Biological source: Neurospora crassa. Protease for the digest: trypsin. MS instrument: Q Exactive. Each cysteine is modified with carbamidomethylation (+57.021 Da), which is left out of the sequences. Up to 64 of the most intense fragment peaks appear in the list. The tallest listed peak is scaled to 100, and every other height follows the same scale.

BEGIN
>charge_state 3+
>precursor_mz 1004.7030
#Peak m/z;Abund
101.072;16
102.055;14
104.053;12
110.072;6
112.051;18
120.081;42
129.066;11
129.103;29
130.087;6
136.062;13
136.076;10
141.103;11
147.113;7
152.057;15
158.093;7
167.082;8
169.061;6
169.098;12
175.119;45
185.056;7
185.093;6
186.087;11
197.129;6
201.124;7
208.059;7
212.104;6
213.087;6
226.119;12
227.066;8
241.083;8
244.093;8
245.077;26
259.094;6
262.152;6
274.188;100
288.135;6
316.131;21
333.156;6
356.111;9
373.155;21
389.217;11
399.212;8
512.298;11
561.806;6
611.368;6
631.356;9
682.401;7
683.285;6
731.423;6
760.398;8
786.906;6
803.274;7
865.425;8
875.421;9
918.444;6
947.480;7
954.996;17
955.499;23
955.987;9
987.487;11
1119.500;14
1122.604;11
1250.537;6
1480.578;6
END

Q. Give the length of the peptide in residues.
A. 25 amino acid residues.

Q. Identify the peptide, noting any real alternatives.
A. QGFGMS[Phospho]DDQEDELDDMDEDENKDVR, secure, 99%

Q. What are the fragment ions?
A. 101.072 is a(1); 102.055 is E immonium; 104.053 is M immonium; 120.081 is F immonium; 158.093 is a(2); 169.061 is b(2)-NH3; 175.119 is y(1); 186.087 is b(2); 227.066 is int(ED-H2O); 244.093 is int(DQ); 245.077 is int(ED); 274.188 is y(2); 316.131 is b(3)-NH3; 333.156 is b(3); 373.155 is b(4)-NH3; 389.217 is y(3); 631.356 is y(5); 683.285 is y(11)++; 760.398 is y(6); 875.421 is y(7); 1119.500 is y(9); 1250.537 is y(10); 1480.578 is y(12)

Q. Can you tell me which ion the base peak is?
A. The peak at m/z 274.188 belongs to y(2), i.e. the last 2 residues (VR), charge 1+.

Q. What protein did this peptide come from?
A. histone deacetylase (hda-3, Q7SEB0), residues 404 to 428.

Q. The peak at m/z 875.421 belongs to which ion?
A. The ion observed at m/z 875.421 is y(7). It represents the last 7 residues (DENKDVR), charge 1+.

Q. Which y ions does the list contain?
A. y1, y2, y3, y5, y6, y7, y9, y10, y11 and y12.